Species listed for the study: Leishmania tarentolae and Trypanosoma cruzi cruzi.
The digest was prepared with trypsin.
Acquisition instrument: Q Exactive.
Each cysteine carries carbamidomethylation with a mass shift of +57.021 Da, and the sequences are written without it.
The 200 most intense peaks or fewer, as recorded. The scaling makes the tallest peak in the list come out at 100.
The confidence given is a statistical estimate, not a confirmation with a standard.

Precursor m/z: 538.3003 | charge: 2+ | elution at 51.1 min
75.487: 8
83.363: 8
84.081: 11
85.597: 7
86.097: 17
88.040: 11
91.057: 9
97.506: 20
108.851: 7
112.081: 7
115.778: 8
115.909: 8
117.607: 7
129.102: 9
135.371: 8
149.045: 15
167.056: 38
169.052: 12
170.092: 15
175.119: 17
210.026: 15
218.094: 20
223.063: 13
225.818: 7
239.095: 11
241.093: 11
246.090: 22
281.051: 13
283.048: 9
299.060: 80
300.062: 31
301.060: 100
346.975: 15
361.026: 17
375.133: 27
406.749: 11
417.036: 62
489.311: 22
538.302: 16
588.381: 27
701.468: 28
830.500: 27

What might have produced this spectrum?
NMELVVSKR - 99%

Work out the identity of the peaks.
y1 +R at 175.119 | y4 +VSK at 489.311 | y5 +V at 588.381 | y6 +L at 701.468 | y7 +E at 830.500 | b2 +NM at 246.090 | b3 +E at 375.133 | y7-H2O^2 at 406.749 | a2 at 218.094 | imm. K-NH3 at 84.081 | imm. L/I at 86.097

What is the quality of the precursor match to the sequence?
Referenced to the computed m/z of 538.3001, the error is +0.4 ppm.

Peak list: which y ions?
y1, y4, y5, y6 and y7.

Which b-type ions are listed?
b2 and b3.

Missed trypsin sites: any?
1 altogether: after K8.